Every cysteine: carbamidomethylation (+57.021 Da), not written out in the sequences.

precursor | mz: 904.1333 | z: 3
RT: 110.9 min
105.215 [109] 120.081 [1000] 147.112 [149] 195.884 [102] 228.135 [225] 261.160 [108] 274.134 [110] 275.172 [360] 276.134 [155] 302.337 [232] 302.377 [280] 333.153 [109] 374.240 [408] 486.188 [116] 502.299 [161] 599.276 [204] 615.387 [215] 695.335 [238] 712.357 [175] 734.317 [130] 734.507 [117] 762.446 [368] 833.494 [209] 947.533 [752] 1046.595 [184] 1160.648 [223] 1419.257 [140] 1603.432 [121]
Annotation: y1 = 147.112, y3 = 275.172, y4 = 374.240, y5 = 502.299, y6 = 615.387, y7 = 762.446, y8 = 833.494, y9 = 947.533, y10 = 1046.595, y11 = 1160.648, b2 = 228.135, b5 = 599.276, b6 = 712.357, b6-NH3 = 695.335, int. FL = 261.160, int. FQ = 276.134, int. NAF = 333.153, F immonium = 120.081
Sequence: LNNEQITTVDFFQNVNAFLQVGAK
Assignment confidence: secure, 99%
Modifications: none | Formula: C122H188N32O38 | Calculated monoisotopic mass: 2709.3762 Da | Share of listed intensity explained: 78% | Cleavages seen: 13 of 23 | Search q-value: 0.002 | From protein: Non-selective voltage-gated ion channel 1 (POR1, P04840) | Location: 182-205 | Protein's organism: Saccharomyces cerevisiae | Measured neutral mass: 2709.378 Da | Cleavage: one end was not made by the enzyme

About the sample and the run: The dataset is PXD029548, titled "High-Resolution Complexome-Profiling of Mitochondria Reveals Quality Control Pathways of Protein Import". Organism of origin: Saccharomyces cerevisiae. Recorded for this sample: material: isolated mitochondria; extract: digitonin-solubilised protein complexes, blue native gel slice; fraction: gel slice 113. enzyme=trypsin. The instrument used was Orbitrap Exploris 480.